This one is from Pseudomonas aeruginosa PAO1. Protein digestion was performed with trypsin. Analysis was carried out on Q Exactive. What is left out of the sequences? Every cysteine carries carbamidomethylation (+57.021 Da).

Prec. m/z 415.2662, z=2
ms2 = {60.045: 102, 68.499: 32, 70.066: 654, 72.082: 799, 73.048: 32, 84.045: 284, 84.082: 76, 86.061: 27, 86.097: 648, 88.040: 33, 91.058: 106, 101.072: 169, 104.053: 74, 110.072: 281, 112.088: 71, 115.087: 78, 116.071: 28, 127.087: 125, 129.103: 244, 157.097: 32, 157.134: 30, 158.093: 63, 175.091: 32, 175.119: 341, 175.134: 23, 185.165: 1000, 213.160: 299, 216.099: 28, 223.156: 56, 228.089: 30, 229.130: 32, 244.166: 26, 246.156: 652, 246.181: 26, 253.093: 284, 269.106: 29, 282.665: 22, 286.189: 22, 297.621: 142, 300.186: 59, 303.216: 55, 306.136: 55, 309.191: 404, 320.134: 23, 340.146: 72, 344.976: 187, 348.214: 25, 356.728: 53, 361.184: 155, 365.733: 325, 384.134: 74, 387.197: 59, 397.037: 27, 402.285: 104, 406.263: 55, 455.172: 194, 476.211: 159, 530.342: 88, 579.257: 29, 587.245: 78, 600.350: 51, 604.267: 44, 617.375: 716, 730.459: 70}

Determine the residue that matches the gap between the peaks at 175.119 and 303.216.
Gap: 128.097 | Match: lysine (K) | Residue mass: 128.095

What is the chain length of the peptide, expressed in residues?
Length: 7 residues.

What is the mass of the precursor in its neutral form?
In daltons, 828.518, from (m/z − 1.00728) × 2.

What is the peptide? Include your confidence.
#1 VLSQVKR (very strong)

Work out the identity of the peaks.
60.045 (imm. S); 72.082 (imm. V); 84.045 (imm. Q-17); 84.082 (imm. K-17); 86.097 (imm. L/I); 101.072 (imm. Q); 112.088 (imm. R-17); 158.093 (y1-17); 175.119 (y1); 185.165 (a2); 213.160 (b2); 216.099 (int. SQ); 286.189 (y2-17); 303.216 (y2); 309.191 (y5^2+); 356.728 (y6-18^2+); 365.733 (y6^2+); 402.285 (y3); 406.263 (prec-18^2+); 530.342 (y4); 600.350 (y5-17); 617.375 (y5); 730.459 (y6)
Likely interfering peptide: AMHDPSQDDAR, charge 3, m/z 414.84; its peaks: 246.156 (y2); 340.146 (b3); 361.184 (y3); 455.172 (b4); 476.211 (y4); 604.267 (y5)